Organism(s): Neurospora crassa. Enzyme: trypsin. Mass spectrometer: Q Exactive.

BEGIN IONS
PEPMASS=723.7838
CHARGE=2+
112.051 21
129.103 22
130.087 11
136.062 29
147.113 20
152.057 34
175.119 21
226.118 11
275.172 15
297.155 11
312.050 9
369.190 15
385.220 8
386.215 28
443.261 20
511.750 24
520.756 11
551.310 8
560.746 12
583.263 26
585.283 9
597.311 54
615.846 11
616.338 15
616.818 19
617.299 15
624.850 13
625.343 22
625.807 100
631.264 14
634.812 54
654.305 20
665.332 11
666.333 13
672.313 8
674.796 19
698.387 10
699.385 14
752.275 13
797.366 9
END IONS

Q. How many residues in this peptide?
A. Residue count: 11.

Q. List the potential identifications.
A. IDRS(+79.97)MS(+79.97)PNPNR
Estimated confidence: 0.99

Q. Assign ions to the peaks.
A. 175.119: y1, 386.215: y3, 597.311: y5, 385.220: b3, 369.190: y3-NH3, 666.333: y6-H3PO4, 797.366: y7-H3PO4, 560.746: y9-H3PO4++, 585.283: b5-H3PO4, 752.275: b6-H3PO4, 674.796: prec-H3PO4++

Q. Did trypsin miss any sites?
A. The sequence shows 1: after R3.

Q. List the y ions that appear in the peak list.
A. y1, y3 and y5.